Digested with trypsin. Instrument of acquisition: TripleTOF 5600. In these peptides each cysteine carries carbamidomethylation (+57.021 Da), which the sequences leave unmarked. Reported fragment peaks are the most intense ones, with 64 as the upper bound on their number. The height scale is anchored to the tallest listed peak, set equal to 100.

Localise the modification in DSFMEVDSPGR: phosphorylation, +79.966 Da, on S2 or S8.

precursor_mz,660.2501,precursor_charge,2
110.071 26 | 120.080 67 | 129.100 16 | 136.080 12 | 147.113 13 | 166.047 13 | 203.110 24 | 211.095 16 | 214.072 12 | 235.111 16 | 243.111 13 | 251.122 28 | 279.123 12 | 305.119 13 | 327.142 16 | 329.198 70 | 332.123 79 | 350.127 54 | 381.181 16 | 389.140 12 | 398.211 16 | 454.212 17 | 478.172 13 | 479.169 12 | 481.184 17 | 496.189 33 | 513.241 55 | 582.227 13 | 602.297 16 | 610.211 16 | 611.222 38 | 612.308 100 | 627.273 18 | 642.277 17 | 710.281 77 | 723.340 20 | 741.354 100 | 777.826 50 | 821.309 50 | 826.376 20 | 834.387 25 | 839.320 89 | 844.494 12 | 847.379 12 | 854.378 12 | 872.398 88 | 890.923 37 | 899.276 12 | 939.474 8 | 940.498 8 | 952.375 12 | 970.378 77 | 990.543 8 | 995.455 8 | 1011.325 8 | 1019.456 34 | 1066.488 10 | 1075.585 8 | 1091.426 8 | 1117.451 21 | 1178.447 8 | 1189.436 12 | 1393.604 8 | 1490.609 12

The modification is placed on S8, which gives DSFMEVDS(+79.97)PGR. S8 fits y6 at 710.281, y7 at 839.320 and y8 at 970.378; the alternative, S2, fails to.

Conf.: 99%
Explained peaks:
- 741.354: y7-H3PO4
- 612.308: y6-H3PO4
- 839.320: y7
- 872.398: y8-H3PO4
- 332.123: b3-H2O
- 710.281: y6
- 970.378: y8
- 329.198: y3
- 120.080: immonium F
- 513.241: y5-H3PO4
- 821.309: y7-H2O
- 611.222: y5
- 1019.456: y9-H3PO4
- 496.189: y4
- 1117.451: y9
- 481.184: b4
- 235.111: SF internal
- 398.211: y4-H3PO4
- 610.211: b5
- 478.172: y4-H2O
- 582.227: a5
- 479.169: y4-NH3
- 952.375: y8-H2O